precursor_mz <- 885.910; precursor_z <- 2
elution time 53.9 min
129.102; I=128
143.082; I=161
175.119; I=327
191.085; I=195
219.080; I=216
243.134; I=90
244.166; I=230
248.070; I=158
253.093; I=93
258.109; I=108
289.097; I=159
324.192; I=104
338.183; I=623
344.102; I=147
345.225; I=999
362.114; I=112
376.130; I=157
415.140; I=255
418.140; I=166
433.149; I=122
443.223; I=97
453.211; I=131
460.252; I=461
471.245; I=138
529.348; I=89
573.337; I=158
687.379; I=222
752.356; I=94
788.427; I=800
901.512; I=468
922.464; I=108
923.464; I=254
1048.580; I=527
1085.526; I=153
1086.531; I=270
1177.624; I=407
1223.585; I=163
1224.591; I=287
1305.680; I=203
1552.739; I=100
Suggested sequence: SMSC[Carbamidomethyl]QEFITNLN[Deamidated]GLR
Probability correct: 99%
Other candidates: -
PTMs: carbamidomethylation on C4 and deamidation on N12 | Theoretical neutral mass: 1769.8077 Da | Share of listed intensity explained: 61% | Backbone bonds with an ion: 11 of 14 | Protein: PH and SEC7 domain-containing protein 4 (PSD4, Q8NDX1) | Neutral mass: 1769.805 Da | Residues the ladder does not order: S1-M2, S3-C4, G13-L14
Ions assigned: [(175.119, "y1"), (345.225, "y3"), (460.252, "y4"), (573.337, "y5"), (687.379, "y6"), (788.427, "y7"), (901.512, "y8"), (1048.580, "y9"), (1177.624, "y10"), (1305.680, "y11"), (1552.739, "y13"), (219.080, "b2"), (443.223, "y4-NH3"), (191.085, "a2"), (248.070, "internal SC[Carbamidomethyl]"), (258.109, "internal QE"), (289.097, "internal C[Carbamidomethyl]Q"), (376.130, "internal SC[Carbamidomethyl]Q"), (418.140, "internal C[Carbamidomethyl]QE")]

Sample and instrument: Sample from Homo sapiens. Recorded for this sample: clinical group: histologically normal; time: adult; material: monocytes; extract: basic reversed-phase peptide fractionation; method: basic reversed-phase fractionation, LTQ Orbitrap Elite; fraction: 10. Protease used: trypsin. Peptides were fragmented with HCD.